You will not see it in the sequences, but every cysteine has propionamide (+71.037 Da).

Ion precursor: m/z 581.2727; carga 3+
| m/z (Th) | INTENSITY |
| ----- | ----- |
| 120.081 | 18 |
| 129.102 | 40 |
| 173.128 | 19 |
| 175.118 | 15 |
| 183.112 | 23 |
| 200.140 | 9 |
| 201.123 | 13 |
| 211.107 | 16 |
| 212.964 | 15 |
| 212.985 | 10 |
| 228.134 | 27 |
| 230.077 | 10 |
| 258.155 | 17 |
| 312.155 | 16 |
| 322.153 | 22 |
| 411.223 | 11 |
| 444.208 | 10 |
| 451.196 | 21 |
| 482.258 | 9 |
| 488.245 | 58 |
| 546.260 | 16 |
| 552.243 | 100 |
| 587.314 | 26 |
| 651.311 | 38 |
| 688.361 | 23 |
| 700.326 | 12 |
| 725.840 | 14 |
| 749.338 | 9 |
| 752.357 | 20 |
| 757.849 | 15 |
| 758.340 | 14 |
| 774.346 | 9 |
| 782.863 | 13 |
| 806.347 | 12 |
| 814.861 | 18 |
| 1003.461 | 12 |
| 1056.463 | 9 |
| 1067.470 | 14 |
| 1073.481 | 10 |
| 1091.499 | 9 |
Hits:
- LNDGFKDEATVTEM(+15.99)R (0.99)
PTMs: oxidation on M14
Error: -1.5 ppm
Share of listed intensity explained: 83%
Bonds covered: 10 of 14
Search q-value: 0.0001
Observed mass: 1740.796 Da
Order not shown by the fragments: G4-K6, D7-A9
Peaks accounted for:
y1+: 175.118
y2+: 322.153
y3+: 451.196
y4+: 552.243
y5+: 651.311
y6+: 752.357
y9+: 1067.470
y12++: 700.326
y13++: 757.849
y14++: 814.861
b2+: 228.134
b10+: 1091.499
b10++: 546.260
y2-CH4SO+: 258.155
y4-CH4SO+: 488.245
y5-CH4SO+: 587.314
y6-CH4SO+: 688.361
y9-CH4SO+: 1003.461
y13-CH4SO++: 725.840
y13-NH3++: 749.338
y14-CH4SO++: 782.863
y14-NH3++: 806.347
b2-NH3+: 211.107
b10-H2O+: 1073.481
a2+: 200.140
internal TV-CO: 173.128
internal TV-H2O: 183.112
internal TV: 201.123
internal ND: 230.077
internal KDEA: 444.208
immonium F: 120.081

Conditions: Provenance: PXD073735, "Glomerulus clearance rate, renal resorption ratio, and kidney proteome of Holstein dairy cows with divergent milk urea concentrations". The analysed material came from Bos taurus. Sample conditions: strain: German Holstein; material: kidney cortex and medulla; medium: total mixed ration, 15% crude protein. Enzyme: trypsin. Acquired on Q Exactive HF.